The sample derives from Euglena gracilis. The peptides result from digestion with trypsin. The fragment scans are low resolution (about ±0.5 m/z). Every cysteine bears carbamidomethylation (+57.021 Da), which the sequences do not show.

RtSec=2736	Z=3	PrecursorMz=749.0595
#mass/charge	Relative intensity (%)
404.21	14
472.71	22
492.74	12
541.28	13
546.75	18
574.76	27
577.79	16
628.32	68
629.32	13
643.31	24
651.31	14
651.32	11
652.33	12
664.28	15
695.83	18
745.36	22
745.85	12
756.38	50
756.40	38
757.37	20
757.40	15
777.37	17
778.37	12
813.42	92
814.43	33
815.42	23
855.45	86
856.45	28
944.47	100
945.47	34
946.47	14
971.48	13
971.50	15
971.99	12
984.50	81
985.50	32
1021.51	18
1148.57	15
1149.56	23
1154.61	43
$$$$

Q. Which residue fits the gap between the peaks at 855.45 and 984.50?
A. The distance between the peaks is 129.05, which fits the residue mass of glutamate (E), 129.04.

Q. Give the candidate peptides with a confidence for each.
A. NGRLAMIGMFGLEVQSHVTGK (very strong)

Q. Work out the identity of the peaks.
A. 404.21 [y4] | 541.28 [y5 +H] | 628.32 [y6 +S] | 855.45 [y8 +VQ] | 984.50 [y9 +E] | 492.74 [y9++] | 1154.61 [y11 +GL] | 577.79 [y11++] | 651.31 [y12++ +F] | 643.31 [b6] | 813.42 [b8 +IG] | 944.47 [b9 +M] | 472.71 [b9++] | 546.75 [b10++ +F] | 1148.57 [b11 +G] | 574.76 [b11++] | 695.83 [b13++ +LE] | 971.48 [b18++] | 1021.51 [b19++ +T] | 745.36 [y14++ or b14++] | 756.38 [y7 or b7] | 629.32 [y6 13C] | 814.43 [b8 13C] | 856.45 [y8 13C] | 945.47 [b9 13C] | 985.50 [y9 13C]